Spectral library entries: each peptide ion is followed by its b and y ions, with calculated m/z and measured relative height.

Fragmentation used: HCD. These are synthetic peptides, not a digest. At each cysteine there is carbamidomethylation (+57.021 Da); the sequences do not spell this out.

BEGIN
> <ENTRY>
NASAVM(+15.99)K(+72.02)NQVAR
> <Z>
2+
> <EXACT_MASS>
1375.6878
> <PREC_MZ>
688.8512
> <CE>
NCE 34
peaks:
175.119	100% "y1"
186.087	68% "b2"
246.156	29% "y2"
345.224	16% "y3"
467.742	19% "y7^2+"
473.283	20% "y4"
587.326	48% "y5"
787.442	67% "y6"
934.477	50% "y7"
1033.546	23% "y8"
1104.583	26% "y9"
1191.615	30% "y10"
END

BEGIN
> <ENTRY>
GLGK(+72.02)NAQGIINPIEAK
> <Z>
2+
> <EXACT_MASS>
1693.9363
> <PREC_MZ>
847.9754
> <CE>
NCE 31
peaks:
147.113	58% "y1"
171.113	67% "b2"
228.134	32% "b3"
428.250	38% "b4"
477.785	3% "y9^2+"
557.329	100% "y5"
613.330	16% "b6"
634.354	2% "y12^2+"
671.372	89% "y6"
784.456	49% "y7"
897.540	5% "y8"
954.562	84% "y9"
1024.579	8% "b10"
1082.620	28% "y10"
1138.621	3% "b11"
1153.658	29% "y11"
1267.700	37% "y12"
END

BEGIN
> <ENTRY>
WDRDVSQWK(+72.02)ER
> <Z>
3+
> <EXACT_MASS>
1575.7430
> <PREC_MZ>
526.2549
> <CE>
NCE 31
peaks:
175.119	77% "y1"
252.642	6% "y3^2+"
287.124	10% "b4^2+"
304.162	30% "y2"
336.659	5% "b5^2+"
345.682	8% "y4^2+"
380.175	10% "b6^2+"
409.711	1% "y5^2+"
444.204	11% "b7^2+"
504.278	98% "y3"
560.275	10% "y8^2+"
573.242	27% "b4"
638.326	17% "y9^2+"
672.310	36% "b5"
690.357	100% "y4"
695.839	38% "y10^2+"
759.342	16% "b6"
818.416	10% "y5"
887.401	18% "b7"
905.448	19% "y6"
1073.480	5% "b8"
END

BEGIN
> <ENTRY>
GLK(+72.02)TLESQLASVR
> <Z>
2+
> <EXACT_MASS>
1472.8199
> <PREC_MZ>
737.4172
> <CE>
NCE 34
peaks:
171.113	13% "b2"
175.119	35% "y1"
274.187	5% "y2"
361.219	18% "y3"
371.229	34% "b3"
432.257	17% "y4"
472.277	10% "b4"
545.341	12% "y5"
652.364	3% "y11^2+"
673.399	10% "y6"
760.431	51% "y7"
889.474	67% "y8"
1002.558	52% "y9"
1103.605	100% "y10"
1303.722	8% "y11"
END

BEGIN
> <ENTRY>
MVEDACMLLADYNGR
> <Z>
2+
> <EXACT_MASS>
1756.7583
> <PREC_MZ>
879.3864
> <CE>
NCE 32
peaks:
175.119	78% "y1"
231.116	51% "b2"
232.140	22% "y2"
346.183	23% "y3"
360.159	13% "b3"
509.247	100% "y4"
546.223	19% "b5"
624.274	55% "y5"
642.297	3% "y11^2+"
695.311	76% "y6"
699.811	4% "y12^2+"
706.253	10% "b6"
764.332	1% "y13^2+"
808.395	99% "y7"
837.294	11% "b7"
921.479	62% "y8"
1052.519	50% "y9"
1063.462	1% "b9"
1212.550	31% "y10"
1283.587	29% "y11"
1398.614	11% "y12"
1527.657	20% "y13"
END

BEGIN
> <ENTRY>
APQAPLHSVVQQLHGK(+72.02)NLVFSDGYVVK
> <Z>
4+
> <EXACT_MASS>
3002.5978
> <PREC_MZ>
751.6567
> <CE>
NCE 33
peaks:
147.113	17% "y1"
169.097	19% "b2"
173.128	5% "y3^2+"
246.181	16% "y2"
297.156	16% "b3"
345.250	9% "y3"
358.198	2% "b7^2+"
368.193	13% "b4"
401.714	5% "b8^2+"
457.735	4% "y8^2+"
507.269	3% "y9^2+"
508.313	2% "y4"
565.334	25% "y5"
578.330	4% "b6"
626.671	12% "b17^3+"
664.366	3% "b18^3+"
680.361	13% "y6"
685.383	3% "b13^2+"
715.389	5% "b7"
753.912	5% "b14^2+"
767.393	45% "y7"
809.432	8% "y21^3+"
817.930	6% "y14^2+"
874.473	3% "y15^2+"
879.478	5% "y23^3+"
882.481	11% "b16^2+"
901.489	5% "b9"
903.157	5% "y24^3+"
914.462	100% "y8"
939.503	65% "b17^2+"
996.045	34% "b18^2+"
1000.557	3% "b10"
1002.531	5% "y17^2+"
1013.530	19% "y9"
1045.579	12% "b19^2+"
1052.065	6% "y18^2+"
1101.599	6% "y19^2+"
1126.614	5% "y10"
1128.616	3% "b11"
1145.115	12% "y20^2+"
1162.629	6% "b21^2+"
1213.645	7% "y21^2+"
1240.657	4% "y11"
1369.759	5% "b13"
1497.795	9% "y13"
END

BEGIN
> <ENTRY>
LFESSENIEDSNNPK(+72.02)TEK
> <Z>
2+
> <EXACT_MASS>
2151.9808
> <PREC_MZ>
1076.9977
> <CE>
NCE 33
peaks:
147.113	13% "y1"
261.160	44% "b2"
377.203	28% "y3"
390.202	13% "b3"
674.372	100% "y5"
788.415	19% "y6"
989.490	31% "y8"
1104.517	19% "y9"
1233.559	53% "y10"
1460.686	16% "y12"
END

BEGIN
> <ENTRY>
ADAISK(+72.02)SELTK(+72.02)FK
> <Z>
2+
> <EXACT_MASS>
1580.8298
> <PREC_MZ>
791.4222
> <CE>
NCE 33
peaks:
147.113	6% "y1"
187.071	24% "b2"
258.108	83% "b3"
294.181	16% "y2"
371.193	6% "b4"
458.225	4% "b5"
494.253	1% "b9^2+"
494.297	26% "y3"
562.814	3% "y8^2+"
595.345	27% "y4"
606.330	1% "y9^2+"
658.341	2% "b6"
662.872	1% "y10^2+"
708.429	18% "y5"
718.369	2% "b12^2+"
837.472	19% "y6"
874.415	1% "b8"
924.504	72% "y7"
1124.620	27% "y8"
1211.652	100% "y9"
1324.736	8% "y10"
1395.773	2% "y11"
END

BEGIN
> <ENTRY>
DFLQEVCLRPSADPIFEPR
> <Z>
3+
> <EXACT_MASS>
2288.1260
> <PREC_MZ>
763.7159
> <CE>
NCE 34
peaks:
175.119	27% "y1"
263.103	55% "b2"
272.172	54% "y2"
376.187	11% "b3"
548.283	7% "y4"
642.838	5% "y11^2+"
732.356	28% "b6"
758.420	100% "y6"
779.396	30% "y13^2+"
828.930	36% "y14^2+"
893.451	50% "y15^2+"
944.484	4% "y8"
957.481	57% "y16^2+"
1014.023	17% "y17^2+"
1128.568	21% "y10"
END

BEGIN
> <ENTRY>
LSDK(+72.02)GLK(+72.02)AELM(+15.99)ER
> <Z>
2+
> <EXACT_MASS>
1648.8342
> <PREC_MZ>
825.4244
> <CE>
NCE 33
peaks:
175.119	20% "y1"
201.123	11% "b2"
304.162	13% "y2"
316.150	19% "b3"
451.197	16% "y3"
482.742	2% "y7^2+"
516.266	9% "b4"
564.281	25% "y4"
573.288	23% "b5"
667.853	12% "y10^2+"
686.372	12% "b6"
693.324	31% "y5"
738.369	3% "b12^2+"
764.361	96% "y6"
886.488	5% "b7"
964.477	86% "y7"
1077.561	28% "y8"
1086.568	2% "b9"
1134.582	100% "y9"
1334.698	8% "y10"
1449.725	7% "y11"
1536.757	3% "y12"
END